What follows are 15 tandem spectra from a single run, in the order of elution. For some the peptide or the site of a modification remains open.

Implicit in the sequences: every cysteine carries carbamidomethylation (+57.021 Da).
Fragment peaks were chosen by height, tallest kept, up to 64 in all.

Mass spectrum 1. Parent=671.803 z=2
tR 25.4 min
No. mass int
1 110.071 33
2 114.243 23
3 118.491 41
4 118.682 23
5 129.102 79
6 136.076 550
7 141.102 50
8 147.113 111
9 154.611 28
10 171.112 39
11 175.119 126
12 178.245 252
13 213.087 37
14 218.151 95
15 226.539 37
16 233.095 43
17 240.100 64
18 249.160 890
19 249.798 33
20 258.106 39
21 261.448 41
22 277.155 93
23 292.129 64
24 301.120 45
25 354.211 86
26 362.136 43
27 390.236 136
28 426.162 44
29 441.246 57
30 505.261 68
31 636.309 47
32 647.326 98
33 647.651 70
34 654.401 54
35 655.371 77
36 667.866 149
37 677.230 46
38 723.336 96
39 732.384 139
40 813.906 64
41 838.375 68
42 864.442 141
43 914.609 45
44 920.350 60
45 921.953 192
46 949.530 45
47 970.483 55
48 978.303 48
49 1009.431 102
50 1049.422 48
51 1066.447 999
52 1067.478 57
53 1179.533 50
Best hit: YIGGNDSMDTAAK
Probability correct: 99%
Lower-ranked matches: none found
Ion assignments:
147.113  y1
218.151  y2
390.236  y4
505.261  y5
636.309  y6
723.336  y7
1009.431  y10
1066.447  y11
1179.533  y12
277.155  b2
129.102  y1-H2O
1049.422  y11-NH3
249.160  a2
171.112  int IG
136.076  immonium Y

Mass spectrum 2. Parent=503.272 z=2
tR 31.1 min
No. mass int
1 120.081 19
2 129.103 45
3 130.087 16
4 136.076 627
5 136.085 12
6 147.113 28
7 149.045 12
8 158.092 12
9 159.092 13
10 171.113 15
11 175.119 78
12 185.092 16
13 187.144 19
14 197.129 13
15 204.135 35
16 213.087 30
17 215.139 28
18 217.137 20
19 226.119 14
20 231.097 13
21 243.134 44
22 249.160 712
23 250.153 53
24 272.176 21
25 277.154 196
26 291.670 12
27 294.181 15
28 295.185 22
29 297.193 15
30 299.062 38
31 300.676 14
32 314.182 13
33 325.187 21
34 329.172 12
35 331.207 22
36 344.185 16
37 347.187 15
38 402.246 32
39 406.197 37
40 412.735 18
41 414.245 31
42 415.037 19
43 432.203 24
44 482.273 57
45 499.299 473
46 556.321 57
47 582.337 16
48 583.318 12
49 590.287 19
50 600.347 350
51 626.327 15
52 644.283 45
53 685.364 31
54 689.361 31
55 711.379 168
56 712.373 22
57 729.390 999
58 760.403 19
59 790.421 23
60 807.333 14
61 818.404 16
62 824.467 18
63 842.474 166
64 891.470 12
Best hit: YLETPAGVR
Probability correct: 99%
Lower-ranked matches: none found
Ion assignments:
175.119  y1
331.207  y3
402.246  y4
499.299  y5
250.153  y5(2+)
600.347  y6
300.676  y6(2+)
729.390  y7
842.474  y8
277.154  b2
406.197  b3
158.092  y1-NH3
314.182  y3-NH3
482.273  y5-NH3
582.337  y6-H2O
583.318  y6-NH3
291.670  y6-H2O(2+)
711.379  y7-H2O
824.467  y8-H2O
412.735  y8-H2O(2+)
249.160  a2
213.087  int ET-H2O
215.139  int LE-CO
226.119  int PAG
231.097  int ET
243.134  int LE
325.187  int PAGV
344.185  int LET
136.076  immonium Y

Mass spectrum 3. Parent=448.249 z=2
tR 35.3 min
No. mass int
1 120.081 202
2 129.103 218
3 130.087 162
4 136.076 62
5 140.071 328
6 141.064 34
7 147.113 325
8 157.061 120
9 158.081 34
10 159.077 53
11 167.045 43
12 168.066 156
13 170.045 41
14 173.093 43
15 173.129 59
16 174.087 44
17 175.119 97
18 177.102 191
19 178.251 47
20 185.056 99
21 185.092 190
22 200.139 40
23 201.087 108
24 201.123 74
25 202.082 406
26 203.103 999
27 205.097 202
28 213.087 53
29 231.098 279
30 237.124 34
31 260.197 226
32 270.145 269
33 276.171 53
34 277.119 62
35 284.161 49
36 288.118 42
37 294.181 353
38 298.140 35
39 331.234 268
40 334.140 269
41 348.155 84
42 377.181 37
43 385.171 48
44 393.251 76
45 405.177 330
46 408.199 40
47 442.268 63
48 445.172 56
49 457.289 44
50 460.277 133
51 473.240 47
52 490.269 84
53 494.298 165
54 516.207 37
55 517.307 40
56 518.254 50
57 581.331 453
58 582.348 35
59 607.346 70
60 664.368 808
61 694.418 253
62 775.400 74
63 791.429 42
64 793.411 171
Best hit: SNISTVFK
Probability correct: 99%
Lower-ranked matches: none found
Ion assignments:
147.113  y1
294.181  y2
393.251  y3
494.298  y4
581.331  y5
694.418  y6
202.082  b2
129.103  y1-H2O
130.087  y1-NH3
276.171  y2-H2O
791.429  y7-NH3
185.056  b2-NH3
298.140  b3-NH3
385.171  b4-NH3
174.087  a2
120.081  immonium F

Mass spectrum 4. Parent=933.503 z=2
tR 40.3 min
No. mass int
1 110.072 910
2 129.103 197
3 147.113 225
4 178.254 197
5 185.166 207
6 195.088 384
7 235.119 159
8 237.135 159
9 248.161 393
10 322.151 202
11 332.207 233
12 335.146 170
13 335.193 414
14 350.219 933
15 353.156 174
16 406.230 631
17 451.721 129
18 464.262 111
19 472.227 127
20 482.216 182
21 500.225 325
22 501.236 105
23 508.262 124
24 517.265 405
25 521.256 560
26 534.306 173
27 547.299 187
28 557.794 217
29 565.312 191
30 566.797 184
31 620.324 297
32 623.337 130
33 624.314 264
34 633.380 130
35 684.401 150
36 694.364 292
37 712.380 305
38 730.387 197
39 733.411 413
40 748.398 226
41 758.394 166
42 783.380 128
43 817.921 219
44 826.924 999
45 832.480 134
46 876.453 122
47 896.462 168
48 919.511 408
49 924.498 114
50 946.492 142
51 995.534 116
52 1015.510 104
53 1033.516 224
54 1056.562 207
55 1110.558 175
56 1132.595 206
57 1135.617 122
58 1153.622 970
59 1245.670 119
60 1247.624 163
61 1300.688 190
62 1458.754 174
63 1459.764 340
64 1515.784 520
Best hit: IVHGGTFPHSVLVDASTK isolated at M+1
Probability correct: 99%
Lower-ranked matches: none found
Ion assignments:
147.113  y1
248.161  y2
335.193  y3
406.230  y4
521.256  y5
620.324  y6
733.411  y7
832.480  y8
919.511  y9
1056.562  y10
1153.622  y11
1300.688  y12
1458.754  y14
1515.784  y15
758.394  y15(2+)
826.924  y16(2+)
876.453  y17(2+)
350.219  b3
464.262  b5
565.312  b6
712.380  b7
946.492  b9
1033.516  b10
517.265  b10(2+)
1132.595  b11
566.797  b11(2+)
1245.670  b12
623.337  b12(2+)
1459.764  b14
730.387  b14(2+)
129.103  y1-H2O
1135.617  y11-H2O
817.921  y16-H2O(2+)
332.207  b3-H2O
547.299  b6-H2O
694.364  b7-H2O
1015.510  b10-H2O
508.262  b10-H2O(2+)
557.794  b11-H2O(2+)
185.166  a2
924.498  precursor-NH3(2+)
195.088  int HG
235.119  int PH
237.135  int VH
322.151  int PHS
353.156  int HGGT
534.306  int PHSVL
110.072  immonium H

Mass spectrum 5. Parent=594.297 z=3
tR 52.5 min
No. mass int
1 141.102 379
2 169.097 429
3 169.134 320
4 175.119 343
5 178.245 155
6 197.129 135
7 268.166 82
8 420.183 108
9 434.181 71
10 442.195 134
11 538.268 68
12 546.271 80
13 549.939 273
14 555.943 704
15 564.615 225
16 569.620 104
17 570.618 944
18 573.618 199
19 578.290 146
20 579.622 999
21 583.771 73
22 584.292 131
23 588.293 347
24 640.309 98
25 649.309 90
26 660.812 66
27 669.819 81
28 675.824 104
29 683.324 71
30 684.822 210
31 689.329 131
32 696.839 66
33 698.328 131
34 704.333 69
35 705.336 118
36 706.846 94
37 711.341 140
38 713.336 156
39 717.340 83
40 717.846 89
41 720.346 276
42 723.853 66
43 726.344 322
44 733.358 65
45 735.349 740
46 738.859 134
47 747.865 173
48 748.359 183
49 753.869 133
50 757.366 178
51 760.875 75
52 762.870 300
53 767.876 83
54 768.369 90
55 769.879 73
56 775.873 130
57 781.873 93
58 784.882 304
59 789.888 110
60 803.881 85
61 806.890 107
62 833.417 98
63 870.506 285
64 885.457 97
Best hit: no peptide assigned

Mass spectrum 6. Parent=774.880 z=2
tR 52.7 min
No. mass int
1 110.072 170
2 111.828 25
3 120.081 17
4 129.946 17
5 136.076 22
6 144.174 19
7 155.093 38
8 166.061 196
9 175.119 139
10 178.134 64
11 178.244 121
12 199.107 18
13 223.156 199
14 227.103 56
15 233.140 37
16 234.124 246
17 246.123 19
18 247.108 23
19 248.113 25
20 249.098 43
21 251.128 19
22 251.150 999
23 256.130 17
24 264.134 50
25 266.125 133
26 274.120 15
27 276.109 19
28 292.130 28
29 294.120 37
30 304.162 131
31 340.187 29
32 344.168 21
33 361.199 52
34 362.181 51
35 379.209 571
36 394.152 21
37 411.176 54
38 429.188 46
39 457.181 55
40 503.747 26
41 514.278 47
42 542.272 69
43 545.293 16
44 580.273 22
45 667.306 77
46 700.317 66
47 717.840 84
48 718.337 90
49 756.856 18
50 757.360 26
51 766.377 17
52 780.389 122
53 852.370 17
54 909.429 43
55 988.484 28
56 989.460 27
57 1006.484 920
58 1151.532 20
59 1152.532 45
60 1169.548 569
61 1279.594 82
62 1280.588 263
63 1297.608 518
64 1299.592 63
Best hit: LHQYPELSFEER isolated at M+1
Probability correct: 99%
Lower-ranked matches: none found
Ion assignments:
175.119  y1
304.162  y2
580.273  y4
667.306  y5
780.389  y6
909.429  y7
1006.484  y8
503.747  y8(2+)
1169.548  y9
1297.608  y10
717.840  y11(2+)
251.150  b2
379.209  b3
542.272  b4
988.484  y8-H2O
989.460  y8-NH3
1151.532  y9-H2O
1152.532  y9-NH3
1279.594  y10-H2O
1280.588  y10-NH3
233.140  b2-H2O
361.199  b3-H2O
362.181  b3-NH3
223.156  a2
514.278  a4
199.107  int PE-CO
227.103  int PE
264.134  int QY-CO
266.125  int HQ
292.130  int QY
340.187  int PEL
429.188  int HQY
110.072  immonium H
120.081  immonium F
136.076  immonium Y
718.337  y11(2+)+i

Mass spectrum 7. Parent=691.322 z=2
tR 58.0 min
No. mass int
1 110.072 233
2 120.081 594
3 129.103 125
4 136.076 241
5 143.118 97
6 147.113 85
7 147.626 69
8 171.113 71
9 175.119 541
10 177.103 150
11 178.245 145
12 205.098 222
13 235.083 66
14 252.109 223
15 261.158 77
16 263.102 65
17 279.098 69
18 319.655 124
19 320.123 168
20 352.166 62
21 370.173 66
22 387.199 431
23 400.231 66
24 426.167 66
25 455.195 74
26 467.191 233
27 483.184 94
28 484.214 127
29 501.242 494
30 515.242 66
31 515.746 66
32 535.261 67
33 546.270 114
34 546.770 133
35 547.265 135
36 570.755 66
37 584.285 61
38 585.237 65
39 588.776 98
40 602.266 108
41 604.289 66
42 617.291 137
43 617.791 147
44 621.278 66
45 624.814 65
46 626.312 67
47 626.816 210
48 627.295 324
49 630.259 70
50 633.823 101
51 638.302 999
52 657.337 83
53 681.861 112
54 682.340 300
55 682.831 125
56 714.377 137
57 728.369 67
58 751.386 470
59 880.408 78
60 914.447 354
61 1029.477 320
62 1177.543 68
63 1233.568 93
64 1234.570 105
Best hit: FGFDYIHNPDR isolated at M+1
Probability correct: 99%
Lower-ranked matches: none found
Ion assignments:
175.119  y1
387.199  y3
501.242  y4
638.302  y5
319.655  y5(2+)
751.386  y6
914.447  y7
1029.477  y8
515.242  y8(2+)
588.776  y9(2+)
1233.568  y10
617.291  y10(2+)
205.098  b2
352.166  b3
467.191  b4
630.259  b5
880.408  b7
370.173  y3-NH3
484.214  y4-NH3
621.278  y5-NH3
177.103  a2
602.266  a5
252.109  int HN
263.102  int FD
279.098  int DY
320.123  int GFD
426.167  int FDY
110.072  immonium H
120.081  immonium F
136.076  immonium Y
515.746  y8(2+)+i
617.791  y10(2+)+i
1234.570  y10+i

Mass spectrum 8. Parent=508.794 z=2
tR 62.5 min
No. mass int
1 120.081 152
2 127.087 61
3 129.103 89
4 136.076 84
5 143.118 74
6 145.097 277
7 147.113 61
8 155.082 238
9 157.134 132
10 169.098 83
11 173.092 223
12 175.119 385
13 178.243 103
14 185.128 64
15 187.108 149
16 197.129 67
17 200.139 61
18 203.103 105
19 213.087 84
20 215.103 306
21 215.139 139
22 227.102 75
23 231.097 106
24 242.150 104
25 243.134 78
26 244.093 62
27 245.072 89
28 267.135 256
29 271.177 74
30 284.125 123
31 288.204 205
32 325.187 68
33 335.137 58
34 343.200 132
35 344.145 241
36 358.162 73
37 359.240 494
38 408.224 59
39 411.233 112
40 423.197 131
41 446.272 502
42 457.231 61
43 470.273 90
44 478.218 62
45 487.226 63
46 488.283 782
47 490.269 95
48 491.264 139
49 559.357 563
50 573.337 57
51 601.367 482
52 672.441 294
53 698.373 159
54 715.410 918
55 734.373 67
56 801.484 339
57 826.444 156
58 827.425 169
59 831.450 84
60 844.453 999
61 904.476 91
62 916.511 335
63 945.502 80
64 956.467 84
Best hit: VDELISALR isolated at M+1
Probability correct: 99%
Lower-ranked matches: none found
Ion assignments:
175.119  y1
288.204  y2
359.240  y3
446.272  y4
559.357  y5
672.441  y6
801.484  y7
916.511  y8
215.103  b2
344.145  b3
457.231  b4
271.177  y2-NH3
187.108  a2
358.162  int DEL

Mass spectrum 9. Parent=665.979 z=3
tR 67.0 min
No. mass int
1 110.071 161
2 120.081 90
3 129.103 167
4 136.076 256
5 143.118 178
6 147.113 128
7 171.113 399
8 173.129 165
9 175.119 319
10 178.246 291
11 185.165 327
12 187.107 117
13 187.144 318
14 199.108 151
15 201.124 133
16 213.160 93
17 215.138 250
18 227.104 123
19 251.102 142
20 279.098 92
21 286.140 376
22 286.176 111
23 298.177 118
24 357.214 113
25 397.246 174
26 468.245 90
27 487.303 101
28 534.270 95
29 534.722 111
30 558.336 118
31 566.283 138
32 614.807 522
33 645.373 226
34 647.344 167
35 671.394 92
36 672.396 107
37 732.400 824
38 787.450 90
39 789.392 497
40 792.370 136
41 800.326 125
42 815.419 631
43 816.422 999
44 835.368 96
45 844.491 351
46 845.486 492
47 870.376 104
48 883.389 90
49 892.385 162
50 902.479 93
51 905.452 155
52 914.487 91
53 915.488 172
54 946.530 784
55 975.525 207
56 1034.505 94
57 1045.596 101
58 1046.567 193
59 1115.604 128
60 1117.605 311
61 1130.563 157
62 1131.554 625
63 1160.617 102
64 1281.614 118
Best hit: VINFSAGEPDFGTPEHIK, carrying a potassium ion in place of a proton (+37.956 Da) at an undetermined site
Probability correct: 30%
Lower-ranked matches: none found
Ion assignments:
147.113  y1
835.368  y15(2+)
892.385  y16(2+)
213.160  b2
129.103  y1-H2O
883.389  y16-H2O(2+)
185.165  a2
110.071  immonium H
120.081  immonium F

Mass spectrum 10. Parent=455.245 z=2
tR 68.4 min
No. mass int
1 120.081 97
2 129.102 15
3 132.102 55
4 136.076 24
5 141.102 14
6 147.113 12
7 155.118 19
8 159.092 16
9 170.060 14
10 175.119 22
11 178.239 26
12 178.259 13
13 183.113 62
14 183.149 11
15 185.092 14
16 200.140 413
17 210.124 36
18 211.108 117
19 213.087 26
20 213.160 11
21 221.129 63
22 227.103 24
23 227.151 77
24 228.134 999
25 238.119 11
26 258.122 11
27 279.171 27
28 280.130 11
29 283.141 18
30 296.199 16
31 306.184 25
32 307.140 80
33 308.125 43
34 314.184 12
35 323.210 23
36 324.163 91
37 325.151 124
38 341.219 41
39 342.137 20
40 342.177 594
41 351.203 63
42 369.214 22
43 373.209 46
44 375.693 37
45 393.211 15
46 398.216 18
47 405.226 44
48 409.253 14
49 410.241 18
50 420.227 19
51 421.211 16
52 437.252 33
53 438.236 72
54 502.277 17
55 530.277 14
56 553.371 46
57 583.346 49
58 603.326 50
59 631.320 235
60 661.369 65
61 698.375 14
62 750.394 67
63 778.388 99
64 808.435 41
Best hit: TFRPEFL
Probability correct: 98%
Lower-ranked matches: none found
Ion assignments:
132.102  y1
279.171  y2
661.369  y5
808.435  y6
405.226  b3
502.277  b4
631.320  b5
778.388  b6
221.129  a2
603.326  a5
750.394  a6
120.081  immonium F

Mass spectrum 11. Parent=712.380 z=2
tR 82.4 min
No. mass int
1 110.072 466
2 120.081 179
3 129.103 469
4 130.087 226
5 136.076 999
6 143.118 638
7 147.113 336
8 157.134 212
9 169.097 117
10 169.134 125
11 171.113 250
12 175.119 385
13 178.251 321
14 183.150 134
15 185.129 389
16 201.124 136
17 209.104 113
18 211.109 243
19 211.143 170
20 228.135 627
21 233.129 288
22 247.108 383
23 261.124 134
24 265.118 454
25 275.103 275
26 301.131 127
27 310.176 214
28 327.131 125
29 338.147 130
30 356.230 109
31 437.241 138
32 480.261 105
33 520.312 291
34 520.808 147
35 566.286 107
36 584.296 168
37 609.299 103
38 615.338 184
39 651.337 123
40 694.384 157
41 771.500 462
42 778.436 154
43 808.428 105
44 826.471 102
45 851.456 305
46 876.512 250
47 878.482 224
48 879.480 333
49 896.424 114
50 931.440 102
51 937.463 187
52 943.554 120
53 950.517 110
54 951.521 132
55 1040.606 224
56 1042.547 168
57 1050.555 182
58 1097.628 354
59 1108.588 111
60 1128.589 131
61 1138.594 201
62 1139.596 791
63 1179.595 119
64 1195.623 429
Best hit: VQSGTVSIDEFLK isolated at M+1
Probability correct: 99%
Lower-ranked matches: none found
Ion assignments:
147.113  y1
651.337  y5
851.456  y7
950.517  y8
1108.588  y10
1195.623  y11
228.135  b2
129.103  y1-H2O
130.087  y1-NH3
211.109  b2-NH3
120.081  immonium F
951.521  y8+i

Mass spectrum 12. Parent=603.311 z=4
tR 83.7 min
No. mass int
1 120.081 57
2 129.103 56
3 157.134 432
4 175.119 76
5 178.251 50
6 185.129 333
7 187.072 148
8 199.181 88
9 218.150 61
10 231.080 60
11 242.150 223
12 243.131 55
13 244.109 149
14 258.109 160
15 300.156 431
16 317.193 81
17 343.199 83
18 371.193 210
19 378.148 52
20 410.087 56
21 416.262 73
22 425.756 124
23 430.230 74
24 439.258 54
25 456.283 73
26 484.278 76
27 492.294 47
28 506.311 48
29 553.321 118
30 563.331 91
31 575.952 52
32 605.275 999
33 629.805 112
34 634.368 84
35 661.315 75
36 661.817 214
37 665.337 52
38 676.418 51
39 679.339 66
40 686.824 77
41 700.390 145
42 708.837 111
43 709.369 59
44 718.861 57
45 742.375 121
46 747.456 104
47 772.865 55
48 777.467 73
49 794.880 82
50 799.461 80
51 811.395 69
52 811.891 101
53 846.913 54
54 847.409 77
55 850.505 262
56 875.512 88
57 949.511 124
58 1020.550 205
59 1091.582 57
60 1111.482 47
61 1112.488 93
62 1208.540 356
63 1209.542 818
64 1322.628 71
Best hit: IQVPAEALTAPEVPLTPSQPDAK and a calcium ion in place of two protons (+37.947 Da), position not fixed by the fragments
Probability correct: 40%
Lower-ranked matches: none found
Ion assignments:
218.150  y2
430.230  y4
742.375  y7
708.837  y13(2+)
794.880  y15(2+)
242.150  b2
129.103  y1-H2O

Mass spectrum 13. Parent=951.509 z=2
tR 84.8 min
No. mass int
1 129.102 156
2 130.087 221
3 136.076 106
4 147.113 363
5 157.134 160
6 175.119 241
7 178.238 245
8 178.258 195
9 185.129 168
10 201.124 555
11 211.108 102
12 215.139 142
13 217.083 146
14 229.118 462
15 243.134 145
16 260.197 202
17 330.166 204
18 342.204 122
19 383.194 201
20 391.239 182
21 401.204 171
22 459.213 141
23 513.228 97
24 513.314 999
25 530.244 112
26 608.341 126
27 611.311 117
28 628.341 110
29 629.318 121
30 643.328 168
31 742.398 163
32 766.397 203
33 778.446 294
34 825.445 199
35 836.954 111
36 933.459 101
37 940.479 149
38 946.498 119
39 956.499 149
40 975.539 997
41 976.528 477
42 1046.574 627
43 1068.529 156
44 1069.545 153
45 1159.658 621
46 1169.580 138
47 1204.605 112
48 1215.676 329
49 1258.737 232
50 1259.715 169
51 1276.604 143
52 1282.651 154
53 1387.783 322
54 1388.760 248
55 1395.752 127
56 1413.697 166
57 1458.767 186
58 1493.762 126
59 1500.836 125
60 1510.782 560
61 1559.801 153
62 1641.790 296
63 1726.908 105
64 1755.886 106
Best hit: EVLTGADIRPTIEDMIK isolated at M+1
Probability correct: 99%
Lower-ranked matches: none found
Ion assignments:
147.113  y1
260.197  y2
391.239  y3
946.498  y8
1215.676  y10
608.341  y10(2+)
1458.767  y13
1559.801  y14
836.954  y15(2+)
229.118  b2
342.204  b3
1395.752  b13
1510.782  b14
129.102  y1-H2O
130.087  y1-NH3
211.108  b2-H2O
1493.762  b14-NH3
201.124  a2
459.213  int TIED

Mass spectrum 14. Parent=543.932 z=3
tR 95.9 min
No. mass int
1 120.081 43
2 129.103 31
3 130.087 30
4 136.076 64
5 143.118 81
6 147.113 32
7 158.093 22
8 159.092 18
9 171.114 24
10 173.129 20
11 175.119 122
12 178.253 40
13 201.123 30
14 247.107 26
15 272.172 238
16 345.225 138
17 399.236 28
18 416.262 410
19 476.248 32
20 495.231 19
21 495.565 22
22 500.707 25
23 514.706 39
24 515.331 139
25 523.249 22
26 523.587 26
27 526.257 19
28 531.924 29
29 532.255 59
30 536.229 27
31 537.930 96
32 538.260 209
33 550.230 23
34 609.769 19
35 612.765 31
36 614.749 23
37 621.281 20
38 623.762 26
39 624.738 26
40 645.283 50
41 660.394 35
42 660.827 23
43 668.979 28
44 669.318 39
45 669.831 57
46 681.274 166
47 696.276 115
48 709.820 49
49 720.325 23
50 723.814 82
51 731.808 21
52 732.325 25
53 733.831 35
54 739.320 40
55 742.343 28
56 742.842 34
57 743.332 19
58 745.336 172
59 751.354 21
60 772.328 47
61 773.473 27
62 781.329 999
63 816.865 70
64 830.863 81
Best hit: unknown

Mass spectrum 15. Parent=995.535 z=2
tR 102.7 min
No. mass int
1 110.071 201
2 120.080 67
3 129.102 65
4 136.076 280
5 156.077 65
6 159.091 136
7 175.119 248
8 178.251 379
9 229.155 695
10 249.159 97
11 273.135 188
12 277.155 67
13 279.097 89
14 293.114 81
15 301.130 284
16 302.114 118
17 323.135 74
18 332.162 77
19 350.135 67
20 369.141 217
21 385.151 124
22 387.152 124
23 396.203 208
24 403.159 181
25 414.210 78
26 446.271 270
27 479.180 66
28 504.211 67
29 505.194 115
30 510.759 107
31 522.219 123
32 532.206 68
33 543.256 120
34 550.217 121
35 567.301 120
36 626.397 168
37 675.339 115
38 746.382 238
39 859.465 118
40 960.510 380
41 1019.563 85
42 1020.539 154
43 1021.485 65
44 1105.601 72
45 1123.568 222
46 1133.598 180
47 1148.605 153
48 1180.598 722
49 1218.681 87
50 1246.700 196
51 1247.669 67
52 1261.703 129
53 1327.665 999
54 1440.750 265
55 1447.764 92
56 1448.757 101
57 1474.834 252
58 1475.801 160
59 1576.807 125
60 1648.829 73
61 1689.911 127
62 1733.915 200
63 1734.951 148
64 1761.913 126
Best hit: WDTLPPAERPETAALLPL
Probability correct: 55%
Lower-ranked matches: none found
Ion assignments:
229.155  y2
1474.834  y14
302.114  b2
403.159  b3
1648.829  b15
1761.913  b16
385.151  b3-H2O
1733.915  a16
159.091  immonium W

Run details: organism=Moorella thermoacetica ATCC 39073. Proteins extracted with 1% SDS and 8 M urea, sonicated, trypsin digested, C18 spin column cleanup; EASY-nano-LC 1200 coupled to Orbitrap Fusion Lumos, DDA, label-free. The sample: strain: ATCC 39073. The proteins had been digested by trypsin. The spectra come from Orbitrap Fusion Lumos, and fragmentation was by HCD.